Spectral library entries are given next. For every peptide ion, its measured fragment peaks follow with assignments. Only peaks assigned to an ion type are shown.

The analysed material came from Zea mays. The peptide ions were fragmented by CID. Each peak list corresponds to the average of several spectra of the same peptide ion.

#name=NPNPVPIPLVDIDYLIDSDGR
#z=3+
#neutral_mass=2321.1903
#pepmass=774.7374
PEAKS
- (425.233 286) PLVD internal
- (434.192 141) y4
- (443.204 77) VDID internal
- (522.259 296) b5
- (549.218 497) y5
- (635.360 147) PIPLVD internal
- (653.341 266) PLVDID internal
- (662.300 896) y6
- (715.367 83) b7-17
- (732.393 1000) b7
- (795.892 118) y14^2
- (938.446 301) y8
- (942.527 303) b9
- (1041.596 113) b10
- (1053.470 470) y9
- (1156.619 183) b11
- (1166.556 79) y10
- (1281.582 118) y11
- (1384.735 69) b13
$$$$
Probability correct: 0.95

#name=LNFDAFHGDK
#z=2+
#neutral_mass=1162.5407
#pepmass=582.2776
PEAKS
- (211.104 77) b2-17
- (228.130 191) b2
- (310.109 46) HGD internal
- (319.156 151) y3
- (375.196 46) b3
- (377.139 40) NFD internal
- (438.203 55) y4-18
- (448.175 41) NFDA internal
- (456.214 310) y4
- (468.707 110) y8^2
- (471.191 43) DAFH internal
- (473.195 65) b4-17
- (490.222 49) b4
- (517.214 78) y9-17^2
- (525.728 217) y9^2
- (573.264 42) precursor-18^2
- (573.757 205) precursor-17^2
- (603.281 257) y5
- (656.306 45) y6-18
- (674.317 456) y6
- (771.331 71) y7-18
- (772.323 49) y7-17
- (789.344 729) y7
- (845.381 48) b7
- (918.398 84) y8-18
- (936.410 1000) y8
- (1017.425 50) b9
- (1033.426 145) y9-17
- (1050.453 394) y9
$$$$
Probability correct: 0.99

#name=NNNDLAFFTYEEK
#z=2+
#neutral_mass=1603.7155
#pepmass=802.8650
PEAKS
- (276.151 155) y2
- (343.129 155) b3
- (441.131 327) b4-17
- (458.156 455) b4
- (543.244 148) a5
- (554.212 183) b5-17
- (568.256 398) y4
- (571.238 334) b5
- (625.251 198) b6-17
- (642.274 194) b6
- (669.301 578) y5
- (772.316 187) b7-17
- (793.859 168) precursor-18^2
- (794.346 347) precursor-17^2
- (794.845 389) precursor-17^2+i
- (816.367 833) y6
- (963.433 979) y7
- (1034.469 1000) y8
- (1147.561 211) y9
- (1262.592 151) y10
$$$$
Probability correct: 0.99

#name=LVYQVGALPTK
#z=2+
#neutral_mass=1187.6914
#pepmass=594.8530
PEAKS
- (213.156 73) b2
- (292.124 209) YQ internal
- (327.197 54) y3-18
- (345.207 438) y3
- (376.216 80) b3
- (398.231 52) y8-18^2
- (458.289 152) y4
- (476.278 42) a4
- (480.254 64) y9-17^2
- (488.770 88) y9^2
- (504.273 129) b4
- (529.325 77) y5
- (586.346 837) y6
- (603.340 62) b5
- (685.413 1000) y7
- (731.399 64) b7
- (795.459 46) y8-18
- (796.445 265) y8-17
- (813.471 505) y8
- (844.479 52) b8
- (959.506 59) y9-17
- (976.532 988) y9
- (1075.600 108) y10
$$$$
Probability correct: 0.99